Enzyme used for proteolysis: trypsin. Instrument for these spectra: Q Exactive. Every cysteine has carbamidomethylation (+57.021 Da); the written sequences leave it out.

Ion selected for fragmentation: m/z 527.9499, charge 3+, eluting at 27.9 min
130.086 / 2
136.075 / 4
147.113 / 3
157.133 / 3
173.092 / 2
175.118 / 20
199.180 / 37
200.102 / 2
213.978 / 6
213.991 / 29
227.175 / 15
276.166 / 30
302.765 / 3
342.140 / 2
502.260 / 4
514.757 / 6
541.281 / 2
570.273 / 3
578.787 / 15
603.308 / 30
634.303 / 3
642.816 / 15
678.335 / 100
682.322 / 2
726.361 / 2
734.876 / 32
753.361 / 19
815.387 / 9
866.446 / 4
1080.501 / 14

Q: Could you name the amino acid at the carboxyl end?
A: Arginine, written R.

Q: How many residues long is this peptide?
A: Residues: 14.

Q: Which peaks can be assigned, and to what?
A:
y12^2 678.34
a2 199.18
y13^2 734.88
y2 276.17
y5 603.31
y1 175.12
b2 227.18
y11^2 642.82
y10^2 578.79
y7 815.39
y9^2 514.76
y4 502.26
y11-NH3^2 634.30
y10-NH3^2 570.27
int. AQ 200.10
y13-NH3^2 726.36

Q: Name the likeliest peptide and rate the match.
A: ILAQQGRPDTPETR
Probability: 0.99

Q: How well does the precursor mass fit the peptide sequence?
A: m/z (calc) = 527.9496; error = +0.5 ppm.

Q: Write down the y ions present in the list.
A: y1, y2, y4, y5, y7, y9, y10, y11, y12 and y13.